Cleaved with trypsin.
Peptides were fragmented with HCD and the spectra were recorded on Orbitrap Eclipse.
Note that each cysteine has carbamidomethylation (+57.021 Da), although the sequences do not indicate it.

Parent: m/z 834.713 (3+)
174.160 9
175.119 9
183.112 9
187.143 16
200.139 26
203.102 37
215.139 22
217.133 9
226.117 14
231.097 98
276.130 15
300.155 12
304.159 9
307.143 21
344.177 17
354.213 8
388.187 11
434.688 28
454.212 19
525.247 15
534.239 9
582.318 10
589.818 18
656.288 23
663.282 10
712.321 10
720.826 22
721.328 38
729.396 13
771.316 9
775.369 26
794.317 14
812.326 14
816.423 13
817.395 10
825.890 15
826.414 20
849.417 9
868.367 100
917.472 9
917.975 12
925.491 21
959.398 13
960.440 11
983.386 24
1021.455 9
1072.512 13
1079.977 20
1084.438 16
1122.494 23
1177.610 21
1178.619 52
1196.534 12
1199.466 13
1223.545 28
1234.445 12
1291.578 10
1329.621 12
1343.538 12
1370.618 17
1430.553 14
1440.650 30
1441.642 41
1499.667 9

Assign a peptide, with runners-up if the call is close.
TELPQKEVFSGSDTDPDMAFCK
Confidence: 0.90

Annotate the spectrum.
mz,ion
203.102,a2
231.097,b2
307.143,y2
344.177,b3
354.213,PQK internal
434.688,y7++
454.212,y3
525.247,y4
656.288,y5
729.396,PQKEVF internal
771.316,y6
868.367,y7
925.491,b8
983.386,y8
1079.977,y19++
1084.438,y9
1199.466,y10
1430.553,y13

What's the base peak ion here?
The ion y7 gives the peak at m/z 868.367; it corresponds to the last 7 residues (PDMAFCK), charge 1+.

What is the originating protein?
procollagen-lysine 5-dioxygenase (A0A8C2MCH2), residues 449 to 470; it is shared, with other genes numbering 2.

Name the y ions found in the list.
y2, y3, y4, y5, y6, y7, y8, y9, y10, y13 and y19.

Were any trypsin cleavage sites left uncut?
missed=1; after K6.